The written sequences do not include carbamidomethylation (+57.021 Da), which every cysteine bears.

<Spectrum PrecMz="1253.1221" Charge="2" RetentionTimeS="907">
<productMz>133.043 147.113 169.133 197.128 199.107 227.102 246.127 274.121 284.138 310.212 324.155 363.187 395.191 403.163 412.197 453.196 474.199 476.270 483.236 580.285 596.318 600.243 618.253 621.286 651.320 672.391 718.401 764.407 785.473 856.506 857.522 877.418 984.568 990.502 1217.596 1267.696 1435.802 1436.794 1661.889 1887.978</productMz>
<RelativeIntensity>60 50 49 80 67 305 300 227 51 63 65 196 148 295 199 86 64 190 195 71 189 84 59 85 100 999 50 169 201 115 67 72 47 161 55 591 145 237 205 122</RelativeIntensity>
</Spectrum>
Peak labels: 133.043 [a1], 147.113 [y1], 169.133 [internal-PV-CO], 197.128 [internal-PV], 199.107 [internal-PE-CO], 227.102 [internal-PE], 246.127 [a2], 274.121 [b2], 284.138 [internal-PW], 310.212 [internal-LPV], 324.155 [internal-PEP], 363.187 [y3], 395.191 [internal-PEPA], 403.163 [b3], 412.197 [internal-PWQ], 453.196 [internal-PEPE], 474.199 [b4], 476.270 [y4], 483.236 [internal-APWQ], 580.285 [internal-PAPWQ], 596.318 [internal-PWQAL], 600.243 [b6-H2O], 618.253 [b6], 621.286 [internal-PEPEPA], 651.320 [internal-PAPWQA], 672.391 [y6], 718.401 [y13²⁺], 785.473 [y7], 856.506 [y8], 984.568 [y9], 1267.696 [y11], 1435.802 [y13], 1436.794 [y13 13C], 1661.889 [y15], 1887.978 [y17]
Sequence: CLEAGSPEPEPAPWQALPVLSEK 99%
Modified residues: only the fixed ones
Theoretical neutral mass: 2504.2257 Da
Cleavages seen: 14 of 22

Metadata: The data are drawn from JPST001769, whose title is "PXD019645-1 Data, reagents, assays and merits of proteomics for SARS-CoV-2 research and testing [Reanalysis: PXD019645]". Proteins were proteolysed with trypsin. MS/MS acquired on Orbitrap Fusion Lumos.